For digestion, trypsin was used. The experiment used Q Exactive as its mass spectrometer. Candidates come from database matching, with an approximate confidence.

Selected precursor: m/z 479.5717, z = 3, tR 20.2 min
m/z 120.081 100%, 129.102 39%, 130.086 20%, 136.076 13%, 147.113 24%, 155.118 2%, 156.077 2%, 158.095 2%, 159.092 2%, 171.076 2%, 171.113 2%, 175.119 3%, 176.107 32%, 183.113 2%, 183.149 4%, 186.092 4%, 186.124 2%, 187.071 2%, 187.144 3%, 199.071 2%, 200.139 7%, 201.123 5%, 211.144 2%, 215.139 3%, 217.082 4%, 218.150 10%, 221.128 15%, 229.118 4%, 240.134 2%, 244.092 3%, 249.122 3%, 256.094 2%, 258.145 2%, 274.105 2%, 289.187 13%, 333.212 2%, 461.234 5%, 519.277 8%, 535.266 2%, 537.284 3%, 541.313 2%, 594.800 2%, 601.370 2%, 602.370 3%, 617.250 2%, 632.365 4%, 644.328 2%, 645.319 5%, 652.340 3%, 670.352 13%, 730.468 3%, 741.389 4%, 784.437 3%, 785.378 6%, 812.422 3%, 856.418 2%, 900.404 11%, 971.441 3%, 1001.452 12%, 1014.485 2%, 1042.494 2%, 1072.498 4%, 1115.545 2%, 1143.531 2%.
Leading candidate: FTDDERLVGDAAK
Est. probability: 99%
Chemical formula: C61H97N17O23
Matched intensity: 57%
Cleavages seen: 7 of 12
Precursor neutral mass: 1435.693 Da
Termini: one end was not made by the enzyme
Order not fixed by the main ion series: D4-V8, G9-D10
Identified fragments: 120.081 -> imm(F) | 129.102 -> y(1)-H2O+ | 130.086 -> y(1)-NH3+ | 147.113 -> y(1)+ | 187.071 -> internal DA | 199.071 -> internal TD-H2O | 200.139 -> y(2)-H2O+ | 201.123 -> y(2)-NH3+ | 217.082 -> internal TD | 218.150 -> y(2)+ | 221.128 -> a(2)+ | 244.092 -> internal GDA | 249.122 -> b(2)+ | 289.187 -> y(3)+ | 461.234 -> y(5)+ | 537.284 -> y(10)++ | 594.800 -> y(11)++ | 645.319 -> y(12)++